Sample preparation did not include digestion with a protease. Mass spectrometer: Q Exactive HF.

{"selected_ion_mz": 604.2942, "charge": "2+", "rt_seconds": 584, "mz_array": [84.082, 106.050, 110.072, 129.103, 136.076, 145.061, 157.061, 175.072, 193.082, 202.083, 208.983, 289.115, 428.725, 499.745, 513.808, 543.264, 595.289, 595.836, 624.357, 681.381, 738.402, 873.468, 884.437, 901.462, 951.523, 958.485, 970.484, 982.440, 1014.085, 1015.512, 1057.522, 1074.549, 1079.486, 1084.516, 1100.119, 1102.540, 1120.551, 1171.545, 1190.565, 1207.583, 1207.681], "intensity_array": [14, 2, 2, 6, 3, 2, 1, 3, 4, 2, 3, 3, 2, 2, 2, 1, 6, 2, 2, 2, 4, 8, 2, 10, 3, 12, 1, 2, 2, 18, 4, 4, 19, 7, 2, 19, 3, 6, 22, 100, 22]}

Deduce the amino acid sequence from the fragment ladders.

The precursor ion at m/z 604.2942 carries charge 2+, so its neutral mass is 1206.574 Da.

Starting from water plus a proton (19.018), the y series reads from the C-terminus:
y1 106.050: +87.032 = S
y2 193.082: +87.032 = S
y 982.440: +789.358 = an unresolved gap
y 1079.486: +97.046 = P
What is left from the last y ion to MH+: 128.10 = K

b series, read from the N-terminus, starting from a proton (1.007):
b 624.357: +623.350 = an unresolved gap
b 681.381: +57.024 = G
b 738.402: +57.021 = G
b 901.462: +163.060 = Y
b 958.485: +57.023 = G
b 1015.512: +57.027 = G
b 1102.540: +87.028 = S
(MH+ - H2O) less the final b ion: 87.03 = S

Given the precursor mass, the b ion at 624.357 and the y ion at 982.440 break bonds that are 398.21 apart: an unresolved gap

That gives KP[398.21]GGYGGSS; these steps do not settle the rest.

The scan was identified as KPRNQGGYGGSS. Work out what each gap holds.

398.21 Da is RNQ, whose residues add up to 398.203.
Peptide mass: 1206.574 Da (calculated).

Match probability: 99%
Matched peaks: Imm-K-NH3 (84.082); y1 (106.050); Imm-Y (136.076); y2-H2O (175.072); y2 (193.082); int. GGS (202.083); y4-H2O (289.115); b10-NH3++ (499.745); b11-NH3++ (543.264); precursor-H2O++ (595.289); b5 (624.357); b6 (681.381); b7 (738.402); a8 (873.468); b8-NH3 (884.437); b8 (901.462); b9 (958.485); y10 (982.440); b10 (1015.512); a11 (1074.549); y11 (1079.486); b11-H2O (1084.516); b11 (1102.540); precursor (1207.583)